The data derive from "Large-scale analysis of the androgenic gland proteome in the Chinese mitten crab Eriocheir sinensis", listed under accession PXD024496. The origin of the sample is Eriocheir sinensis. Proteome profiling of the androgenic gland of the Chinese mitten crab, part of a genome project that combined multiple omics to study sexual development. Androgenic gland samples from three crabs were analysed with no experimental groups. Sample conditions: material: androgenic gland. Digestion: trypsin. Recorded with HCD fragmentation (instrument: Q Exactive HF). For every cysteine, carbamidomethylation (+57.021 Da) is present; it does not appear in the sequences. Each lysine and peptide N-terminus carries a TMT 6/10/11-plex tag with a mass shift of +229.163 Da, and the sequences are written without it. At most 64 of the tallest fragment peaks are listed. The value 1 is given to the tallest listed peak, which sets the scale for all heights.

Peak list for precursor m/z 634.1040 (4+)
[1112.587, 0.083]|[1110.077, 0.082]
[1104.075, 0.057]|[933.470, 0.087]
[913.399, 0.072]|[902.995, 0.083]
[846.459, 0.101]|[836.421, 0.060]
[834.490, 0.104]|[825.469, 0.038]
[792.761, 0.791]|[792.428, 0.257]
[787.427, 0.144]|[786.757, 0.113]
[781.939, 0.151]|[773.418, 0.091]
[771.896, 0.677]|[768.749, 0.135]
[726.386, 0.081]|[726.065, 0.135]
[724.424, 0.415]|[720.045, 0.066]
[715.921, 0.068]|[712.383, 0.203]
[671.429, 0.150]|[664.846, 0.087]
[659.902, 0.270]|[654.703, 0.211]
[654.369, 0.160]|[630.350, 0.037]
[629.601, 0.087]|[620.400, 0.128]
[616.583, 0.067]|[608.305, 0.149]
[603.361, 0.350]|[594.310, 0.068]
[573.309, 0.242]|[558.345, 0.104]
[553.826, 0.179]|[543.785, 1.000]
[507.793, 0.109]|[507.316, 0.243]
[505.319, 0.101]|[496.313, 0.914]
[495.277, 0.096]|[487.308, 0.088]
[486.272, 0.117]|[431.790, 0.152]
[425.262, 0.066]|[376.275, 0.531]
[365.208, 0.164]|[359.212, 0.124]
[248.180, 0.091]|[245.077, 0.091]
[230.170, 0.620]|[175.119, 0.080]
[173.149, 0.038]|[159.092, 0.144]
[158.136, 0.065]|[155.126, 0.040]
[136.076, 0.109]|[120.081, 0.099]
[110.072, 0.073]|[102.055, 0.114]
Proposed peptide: EVDRLEDELVN(deam)EKEK (prob. 99%)
Chemical formula: C101[13C]12H188N23[15N]3O38; Theoretical neutral mass: 2532.3891 Da; Explained intensity: 66%; Cleavages seen: 13 of 14; Precursor neutral mass: 2532.387 Da
Peak identities: 102.055 imm E, 230.170 tag ion, 245.077 internal-ED, 359.212 b1, 365.208 b4 2+, 376.275 y1, 431.790 y3 2+, 486.272 b6 2+, 487.308 y2-H2O, 496.313 y4 2+, 505.319 y2, 543.785 b7 2+, 553.826 y5 2+, 573.309 b3, 603.361 y6 2+, 608.305 b8 2+, 629.601 prec-H2O 4+, 654.369 y12 3+, 654.703 y12 3+ iso1, 659.902 y7 2+, 664.846 b9 2+, 712.383 b4-NH3, 720.045 b14 3+, 724.424 y8 2+, 771.896 b11 2+, 773.418 y9-NH3 2+, 781.939 y9 2+, 825.469 b5-NH3, 836.421 b12 2+, 846.459 y10 2+, 902.995 y11 2+